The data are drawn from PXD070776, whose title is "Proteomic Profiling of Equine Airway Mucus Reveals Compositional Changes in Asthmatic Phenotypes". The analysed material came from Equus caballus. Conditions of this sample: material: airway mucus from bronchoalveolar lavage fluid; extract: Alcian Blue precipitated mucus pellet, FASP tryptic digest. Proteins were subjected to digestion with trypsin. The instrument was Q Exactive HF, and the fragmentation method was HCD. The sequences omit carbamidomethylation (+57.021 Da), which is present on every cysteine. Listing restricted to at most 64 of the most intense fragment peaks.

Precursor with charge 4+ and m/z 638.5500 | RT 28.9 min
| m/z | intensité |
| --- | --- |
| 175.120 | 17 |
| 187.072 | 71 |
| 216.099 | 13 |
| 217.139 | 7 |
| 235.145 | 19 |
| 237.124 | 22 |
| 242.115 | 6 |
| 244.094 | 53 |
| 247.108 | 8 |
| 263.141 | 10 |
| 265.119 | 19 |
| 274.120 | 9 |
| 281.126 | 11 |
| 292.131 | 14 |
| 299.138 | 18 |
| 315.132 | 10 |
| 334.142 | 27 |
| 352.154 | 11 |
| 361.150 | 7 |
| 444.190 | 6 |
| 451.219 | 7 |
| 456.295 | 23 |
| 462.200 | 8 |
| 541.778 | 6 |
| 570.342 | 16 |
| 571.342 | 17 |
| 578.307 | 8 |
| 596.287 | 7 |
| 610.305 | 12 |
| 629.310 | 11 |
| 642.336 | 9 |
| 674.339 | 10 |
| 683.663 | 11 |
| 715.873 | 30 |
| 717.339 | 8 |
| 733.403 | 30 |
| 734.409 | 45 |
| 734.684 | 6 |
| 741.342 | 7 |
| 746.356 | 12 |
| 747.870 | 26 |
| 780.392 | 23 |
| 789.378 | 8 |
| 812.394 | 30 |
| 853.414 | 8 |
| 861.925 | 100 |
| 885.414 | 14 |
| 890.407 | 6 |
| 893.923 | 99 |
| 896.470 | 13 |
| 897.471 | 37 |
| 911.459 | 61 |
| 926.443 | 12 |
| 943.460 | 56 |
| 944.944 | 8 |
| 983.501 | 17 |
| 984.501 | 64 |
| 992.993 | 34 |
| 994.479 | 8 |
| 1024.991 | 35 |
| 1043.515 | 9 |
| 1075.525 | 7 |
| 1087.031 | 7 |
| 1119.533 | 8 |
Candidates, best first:
  DAGASTYVYEFQHRPSFSSVM(+15.99)R, 90%
  DAGASTYVYEFQHRP(+15.99)SFSSVMR, 10%
Modified residues: oxidation on M21
Error: +4.4 ppm
Cleavages seen: 14 of 21
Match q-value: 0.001
Observed mass: 2550.171 Da
Peak annotations for the leading candidate: y1+ at 175.120 | y8+ at 926.443 | y9++ at 541.778 | y10++ at 610.305 | y11++ at 674.339 | y12++ at 747.870 | y13++ at 812.394 | y14++ at 893.923 | y14+++ at 596.287 | y15++ at 943.460 | y15+++ at 629.310 | y16++ at 1024.991 | y16+++ at 683.663 | y17++ at 1075.525 | y17+++ at 717.339 | y18+++ at 746.356 | b2+ at 187.072 | b3+ at 244.094 | b4+ at 315.132 | y10-CH4SO++ at 578.307 | y11-CH4SO++ at 642.336 | y12-CH4SO++ at 715.873 | y13-CH4SO++ at 780.392 | y14-CH4SO++ at 861.925 | y14-NH3++ at 885.414 | y15-CH4SO++ at 911.459 | y16-CH4SO++ at 992.993 | y17-CH4SO++ at 1043.515 | a3+ at 216.099 | internal STY-H2O at 334.142 | internal STY at 352.154 | internal STYV at 451.219